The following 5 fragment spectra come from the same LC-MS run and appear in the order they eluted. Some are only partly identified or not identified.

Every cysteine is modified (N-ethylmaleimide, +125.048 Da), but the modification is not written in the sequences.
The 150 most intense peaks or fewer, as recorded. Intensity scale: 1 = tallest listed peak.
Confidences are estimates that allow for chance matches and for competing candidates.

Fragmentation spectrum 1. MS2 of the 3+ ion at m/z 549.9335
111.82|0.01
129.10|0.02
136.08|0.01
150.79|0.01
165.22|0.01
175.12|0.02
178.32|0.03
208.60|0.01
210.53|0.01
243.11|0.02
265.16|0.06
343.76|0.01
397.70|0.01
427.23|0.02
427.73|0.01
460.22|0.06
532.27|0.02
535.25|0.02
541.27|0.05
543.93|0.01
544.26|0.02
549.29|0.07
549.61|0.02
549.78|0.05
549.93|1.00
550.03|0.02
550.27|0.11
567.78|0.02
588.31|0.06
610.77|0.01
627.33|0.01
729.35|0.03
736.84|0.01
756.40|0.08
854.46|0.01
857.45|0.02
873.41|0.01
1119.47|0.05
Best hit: SALRGEDGSMDTPRR
Estimated probability: 0.90
Modified residues: none; Precursor mass error: -0.5 ppm; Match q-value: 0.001; Order taken from the database: S1-D7, G8-S9, M10-D11, P13-R14
Marked peaks:
549.93	prec(3+)
550.27	prec(3+) M+1
460.22	y8(2+)
265.16	y4(2+)
1119.47	b11
729.35	b7
544.26	prec-NH3(3+)
175.12	y1
543.93	prec-H2O(3+)
736.84	y13-NH3(2+)
627.33	y5-NH3
873.41	b9
610.77	b12(2+)

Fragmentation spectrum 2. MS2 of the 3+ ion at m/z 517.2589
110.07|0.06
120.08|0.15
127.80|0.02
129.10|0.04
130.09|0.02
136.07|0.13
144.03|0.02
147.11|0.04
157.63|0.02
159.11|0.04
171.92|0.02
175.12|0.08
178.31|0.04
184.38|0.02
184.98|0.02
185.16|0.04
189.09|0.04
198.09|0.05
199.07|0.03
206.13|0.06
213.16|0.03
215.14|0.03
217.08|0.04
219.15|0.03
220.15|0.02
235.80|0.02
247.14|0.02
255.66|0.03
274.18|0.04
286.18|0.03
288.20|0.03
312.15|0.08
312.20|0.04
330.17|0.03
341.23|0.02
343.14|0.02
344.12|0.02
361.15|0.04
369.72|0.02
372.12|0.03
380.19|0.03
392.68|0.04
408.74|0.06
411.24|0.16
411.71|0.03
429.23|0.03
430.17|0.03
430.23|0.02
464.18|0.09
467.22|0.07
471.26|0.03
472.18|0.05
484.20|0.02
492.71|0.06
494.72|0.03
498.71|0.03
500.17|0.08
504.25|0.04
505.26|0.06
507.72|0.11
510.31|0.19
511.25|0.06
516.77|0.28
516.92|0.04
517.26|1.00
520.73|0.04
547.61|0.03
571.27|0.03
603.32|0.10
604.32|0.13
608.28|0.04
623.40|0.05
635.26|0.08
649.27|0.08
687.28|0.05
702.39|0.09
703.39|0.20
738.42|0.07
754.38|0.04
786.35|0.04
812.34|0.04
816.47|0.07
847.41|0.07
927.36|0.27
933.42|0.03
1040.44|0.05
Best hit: no peptide assigned

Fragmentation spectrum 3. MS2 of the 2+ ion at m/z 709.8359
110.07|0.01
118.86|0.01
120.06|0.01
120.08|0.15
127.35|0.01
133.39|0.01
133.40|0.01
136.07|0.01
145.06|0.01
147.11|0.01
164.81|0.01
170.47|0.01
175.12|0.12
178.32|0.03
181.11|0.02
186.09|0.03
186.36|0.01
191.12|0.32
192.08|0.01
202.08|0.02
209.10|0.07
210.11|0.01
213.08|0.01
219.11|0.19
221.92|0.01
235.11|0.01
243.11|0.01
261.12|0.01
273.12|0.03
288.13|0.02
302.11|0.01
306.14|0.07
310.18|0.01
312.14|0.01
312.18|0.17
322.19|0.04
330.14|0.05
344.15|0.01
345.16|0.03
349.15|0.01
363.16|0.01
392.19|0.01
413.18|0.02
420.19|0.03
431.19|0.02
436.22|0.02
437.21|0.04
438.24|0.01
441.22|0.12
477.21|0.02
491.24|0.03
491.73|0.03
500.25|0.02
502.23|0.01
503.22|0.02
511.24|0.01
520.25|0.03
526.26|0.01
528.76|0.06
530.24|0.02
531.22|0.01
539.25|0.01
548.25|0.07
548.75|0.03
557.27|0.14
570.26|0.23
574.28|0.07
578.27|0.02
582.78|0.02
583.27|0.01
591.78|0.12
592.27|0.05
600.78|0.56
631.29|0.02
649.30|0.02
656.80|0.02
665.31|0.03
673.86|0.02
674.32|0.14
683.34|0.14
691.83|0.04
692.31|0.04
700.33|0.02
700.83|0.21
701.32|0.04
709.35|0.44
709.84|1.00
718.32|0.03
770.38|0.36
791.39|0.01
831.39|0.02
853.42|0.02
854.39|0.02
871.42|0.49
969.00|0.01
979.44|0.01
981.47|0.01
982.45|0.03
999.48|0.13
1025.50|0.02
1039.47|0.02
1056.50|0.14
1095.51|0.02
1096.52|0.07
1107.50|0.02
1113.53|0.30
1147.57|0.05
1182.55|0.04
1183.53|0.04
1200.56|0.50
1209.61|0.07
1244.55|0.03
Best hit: unassigned

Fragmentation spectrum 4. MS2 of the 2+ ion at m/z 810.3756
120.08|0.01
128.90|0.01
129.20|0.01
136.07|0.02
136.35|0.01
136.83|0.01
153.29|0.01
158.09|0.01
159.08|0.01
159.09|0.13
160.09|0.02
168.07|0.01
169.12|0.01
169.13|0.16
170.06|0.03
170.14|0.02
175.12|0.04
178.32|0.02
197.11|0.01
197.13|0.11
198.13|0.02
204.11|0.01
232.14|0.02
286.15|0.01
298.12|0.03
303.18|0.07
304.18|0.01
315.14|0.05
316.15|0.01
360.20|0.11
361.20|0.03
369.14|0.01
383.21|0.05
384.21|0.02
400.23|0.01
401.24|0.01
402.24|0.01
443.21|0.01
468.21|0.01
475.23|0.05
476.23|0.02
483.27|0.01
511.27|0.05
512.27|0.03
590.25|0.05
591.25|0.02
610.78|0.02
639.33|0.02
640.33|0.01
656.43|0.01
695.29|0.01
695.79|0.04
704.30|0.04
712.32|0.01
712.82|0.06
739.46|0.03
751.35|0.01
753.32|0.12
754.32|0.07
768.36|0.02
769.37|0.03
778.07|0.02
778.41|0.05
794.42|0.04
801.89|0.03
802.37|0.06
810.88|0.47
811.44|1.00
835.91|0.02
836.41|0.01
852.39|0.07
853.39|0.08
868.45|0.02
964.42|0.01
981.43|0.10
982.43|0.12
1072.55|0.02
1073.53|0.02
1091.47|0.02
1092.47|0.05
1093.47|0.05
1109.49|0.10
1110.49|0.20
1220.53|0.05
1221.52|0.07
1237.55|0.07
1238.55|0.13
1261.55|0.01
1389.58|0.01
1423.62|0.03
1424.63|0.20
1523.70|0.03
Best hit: not identified

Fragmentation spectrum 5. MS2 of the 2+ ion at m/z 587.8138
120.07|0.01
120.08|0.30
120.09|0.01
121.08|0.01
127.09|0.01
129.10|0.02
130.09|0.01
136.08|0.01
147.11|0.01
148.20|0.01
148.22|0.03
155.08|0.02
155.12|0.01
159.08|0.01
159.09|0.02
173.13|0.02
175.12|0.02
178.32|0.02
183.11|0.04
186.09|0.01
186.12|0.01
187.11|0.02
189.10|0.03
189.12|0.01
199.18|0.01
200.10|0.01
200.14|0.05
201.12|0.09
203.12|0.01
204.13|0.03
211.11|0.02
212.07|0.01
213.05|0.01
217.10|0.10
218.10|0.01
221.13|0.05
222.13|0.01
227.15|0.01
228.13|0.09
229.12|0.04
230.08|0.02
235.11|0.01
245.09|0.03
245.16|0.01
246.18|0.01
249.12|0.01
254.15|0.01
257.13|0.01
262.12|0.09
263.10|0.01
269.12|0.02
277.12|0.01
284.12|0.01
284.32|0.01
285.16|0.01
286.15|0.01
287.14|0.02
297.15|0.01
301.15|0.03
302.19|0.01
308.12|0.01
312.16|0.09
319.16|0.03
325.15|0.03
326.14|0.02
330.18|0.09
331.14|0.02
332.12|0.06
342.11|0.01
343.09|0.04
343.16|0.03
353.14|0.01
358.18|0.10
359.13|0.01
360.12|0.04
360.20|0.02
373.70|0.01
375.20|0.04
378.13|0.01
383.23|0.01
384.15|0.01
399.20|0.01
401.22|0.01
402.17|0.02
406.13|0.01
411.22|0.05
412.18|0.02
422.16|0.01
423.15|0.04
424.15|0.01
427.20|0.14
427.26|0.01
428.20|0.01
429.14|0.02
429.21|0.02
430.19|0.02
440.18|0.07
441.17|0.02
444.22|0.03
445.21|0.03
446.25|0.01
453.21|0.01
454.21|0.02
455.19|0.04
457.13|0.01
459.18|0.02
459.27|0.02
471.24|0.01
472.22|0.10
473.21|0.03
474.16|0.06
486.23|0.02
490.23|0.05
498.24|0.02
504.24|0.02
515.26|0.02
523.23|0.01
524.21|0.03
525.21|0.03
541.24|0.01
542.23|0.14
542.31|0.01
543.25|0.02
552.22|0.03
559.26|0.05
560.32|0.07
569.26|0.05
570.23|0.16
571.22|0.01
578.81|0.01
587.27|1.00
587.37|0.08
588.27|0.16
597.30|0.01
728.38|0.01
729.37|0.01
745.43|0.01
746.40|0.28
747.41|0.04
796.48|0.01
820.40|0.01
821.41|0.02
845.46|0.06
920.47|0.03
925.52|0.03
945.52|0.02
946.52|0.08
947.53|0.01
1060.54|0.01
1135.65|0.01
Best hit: DLTVWTVNAR
Estimated probability: 0.98
Modified residues: none; Precursor mass error: -1.0 ppm; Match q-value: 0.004; Order taken from the database: D1-L2, N8-A9
Marked peaks:
746.40	y6
312.16	b3-H2O
201.12	a2
946.52	y8
560.32	y5
845.46	y7
411.22	b4-H2O
229.12	b2
159.09	immonium W
459.27	y4
175.12	y1
211.11	b2-H2O
360.20	y3
542.31	y5-H2O
285.16	internal VNA
728.38	y6-H2O
578.81	prec-H2O(2+)
373.70	y6(2+)
947.53	y8 M+1
597.30	b5-H2O
729.37	y6-NH3

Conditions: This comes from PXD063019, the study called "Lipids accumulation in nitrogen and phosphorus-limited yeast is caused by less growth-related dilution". The study covers Yarrowia lipolytica and Rhodotorula toruloides. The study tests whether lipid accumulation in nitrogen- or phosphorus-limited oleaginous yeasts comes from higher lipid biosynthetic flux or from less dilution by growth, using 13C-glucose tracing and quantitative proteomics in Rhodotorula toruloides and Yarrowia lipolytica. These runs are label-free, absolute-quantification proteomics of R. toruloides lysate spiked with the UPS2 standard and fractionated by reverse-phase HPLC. Experimental condition: strain: IFO0880; material: cells; method: label-free data-dependent acquisition, Orbitrap Fusion Lumos. Enzymatic digestion was performed using trypsin. Precursor fragmentation: HCD.